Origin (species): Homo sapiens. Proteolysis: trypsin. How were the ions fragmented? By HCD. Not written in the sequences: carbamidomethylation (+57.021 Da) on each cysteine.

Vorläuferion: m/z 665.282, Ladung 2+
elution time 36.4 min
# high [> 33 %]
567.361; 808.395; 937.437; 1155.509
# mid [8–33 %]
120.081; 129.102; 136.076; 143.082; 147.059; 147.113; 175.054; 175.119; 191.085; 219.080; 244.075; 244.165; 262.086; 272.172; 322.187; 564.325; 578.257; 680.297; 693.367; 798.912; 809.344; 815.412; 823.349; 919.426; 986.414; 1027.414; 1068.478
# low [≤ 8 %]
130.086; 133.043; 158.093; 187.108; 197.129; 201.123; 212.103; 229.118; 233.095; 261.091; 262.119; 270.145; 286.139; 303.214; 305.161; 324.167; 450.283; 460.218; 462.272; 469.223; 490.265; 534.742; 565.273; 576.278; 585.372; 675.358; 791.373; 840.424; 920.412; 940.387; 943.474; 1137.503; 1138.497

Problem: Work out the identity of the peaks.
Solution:
ion	m/z
y1	147.113
y2	303.214
y3	450.283
y4	564.325
y5	693.367
y6	808.395
y7	937.437
y7^2+	469.223
y8	1068.478
y8^2+	534.742
y9	1155.509
y9^2+	578.257
b1	175.054
b2	262.086
y1-18	129.102
y1-17	130.086
y5-18	675.358
y6-17	791.373
y7-18	919.426
y7-17	920.412
y7-18^2+	460.218
y9-18	1137.503
b2-18	244.075
a1	147.059
int SM-28	191.085
int SM	219.080
int ME-28	233.095
int ME	261.091
int NF	262.119
F immonium	120.081
y9-18 M+1	1138.497

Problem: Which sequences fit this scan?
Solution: (+43.01)-MSMEDENFRK, almost certain

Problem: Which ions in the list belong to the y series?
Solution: y1, y2, y3, y4, y5, y6, y7, y8 and y9.